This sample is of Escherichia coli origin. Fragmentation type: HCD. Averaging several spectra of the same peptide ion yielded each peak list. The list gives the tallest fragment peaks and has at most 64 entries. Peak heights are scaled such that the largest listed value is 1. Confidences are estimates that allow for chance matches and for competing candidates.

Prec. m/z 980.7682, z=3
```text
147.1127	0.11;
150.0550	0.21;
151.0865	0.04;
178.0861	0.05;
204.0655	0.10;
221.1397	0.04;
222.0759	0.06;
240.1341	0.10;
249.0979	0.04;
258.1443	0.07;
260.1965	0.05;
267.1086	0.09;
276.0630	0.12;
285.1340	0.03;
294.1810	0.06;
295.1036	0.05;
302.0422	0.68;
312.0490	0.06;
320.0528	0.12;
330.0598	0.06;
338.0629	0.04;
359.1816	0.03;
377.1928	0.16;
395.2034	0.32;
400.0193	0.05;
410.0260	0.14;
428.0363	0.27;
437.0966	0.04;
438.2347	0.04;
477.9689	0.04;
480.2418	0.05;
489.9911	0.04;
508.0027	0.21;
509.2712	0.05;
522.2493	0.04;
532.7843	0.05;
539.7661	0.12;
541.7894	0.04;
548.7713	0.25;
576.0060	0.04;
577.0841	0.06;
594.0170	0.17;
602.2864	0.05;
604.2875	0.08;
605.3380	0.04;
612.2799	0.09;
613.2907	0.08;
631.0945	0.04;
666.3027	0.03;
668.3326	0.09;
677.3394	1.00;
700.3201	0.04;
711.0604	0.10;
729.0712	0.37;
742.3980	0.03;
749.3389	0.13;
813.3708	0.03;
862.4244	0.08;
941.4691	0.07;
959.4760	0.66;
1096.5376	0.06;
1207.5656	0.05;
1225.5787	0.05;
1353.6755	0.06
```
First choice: H[+79.9663]LS[+79.9663]EAEIDNYVRKEHPLHCAGSFK - 55% or H[+79.9663]LSEAEIDNY[+79.9663]VRKEHPLHCAGSFK - 30%
Protein match: 7-methyl-GTP pyrophosphatase (yceF, P0A729); Species: Escherichia coli
Fragment annotation (top candidate): y1+ = 147.1127, int. KE-H2O = 240.1341, int. EH-H2O = 249.0979, int. KE = 258.1443, int. EH = 267.1086, y2+ = 294.1810, int. KEH-H2O = 377.1928, int. KEH = 395.2034, y4+ = 438.2347, y9++ = 480.2418, y5+ = 509.2712, int. PLHCA = 522.2493, y10-H2O++ = 539.7661, y10++ = 548.7713, y11-H2O++ = 604.2875, y6+ = 612.2799, y11++ = 613.2907, y12-H2O++ = 668.3326, y12++ = 677.3394, y7+ = 749.3389, y8+ = 862.4244, y9-H2O+ = 941.4691, y9+ = 959.4760, y10+ = 1096.5376, y11-H2O+ = 1207.5656, y11+ = 1225.5787, y12+ = 1353.6755